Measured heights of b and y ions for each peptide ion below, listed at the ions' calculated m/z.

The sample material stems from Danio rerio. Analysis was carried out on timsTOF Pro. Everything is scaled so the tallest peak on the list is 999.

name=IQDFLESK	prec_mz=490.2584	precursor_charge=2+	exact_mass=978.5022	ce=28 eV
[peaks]
738.367(999)(y6) 623.340(922)(y5)
234.145(464)(y2) 476.271(397)(y4)
504.245(370)(b4) 357.177(353)(b3)
363.187(348)(y3) 617.329(276)(b5)
866.425(248)(y7) 242.150(155)(b2)
833.404(66)(b7) 746.372(50)(b6)
//

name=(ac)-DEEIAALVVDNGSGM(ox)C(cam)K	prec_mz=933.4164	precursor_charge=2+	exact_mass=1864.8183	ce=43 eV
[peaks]
416.130(999)(b3) 671.288(862)(b6)
529.214(818)(b4) 600.251(694)(b5)
884.324(403)(y8) 784.372(247)(b7)
1082.460(195)(y10) 769.297(192)(y7)
1266.582(178)(y12) 287.087(159)(b2)
983.392(143)(y9) 883.441(132)(b8)
511.200(123)(y4) 655.254(118)(y6)
1268.600(110)(b12) 307.143(102)(y2)
1337.619(88)(y13) 454.179(36)(y3)
598.232(33)(y5) 982.509(30)(b9)
1195.545(27)(y11)
//

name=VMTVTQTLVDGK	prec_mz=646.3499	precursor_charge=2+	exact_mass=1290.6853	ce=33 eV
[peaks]
861.468(999)(y8) 531.314(943)(y5)
418.230(911)(y4) 231.116(767)(b2)
431.232(607)(b4) 332.164(527)(b3)
632.361(400)(y6) 319.161(392)(y3)
760.420(304)(y7) 204.134(296)(y2)
1061.584(280)(y10) 532.280(272)(b5)
1192.624(144)(y11) 874.470(88)(b8)
960.536(80)(y9) 660.339(72)(b6)
//

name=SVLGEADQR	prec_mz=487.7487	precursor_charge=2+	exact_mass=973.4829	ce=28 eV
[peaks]
675.306(999)(y6) 303.178(716)(y2)
489.242(271)(y4) 618.284(205)(y5)
418.204(168)(y3) 788.390(105)(y7)
300.192(72)(b3) 357.213(65)(b4)
672.320(52)(b7)
//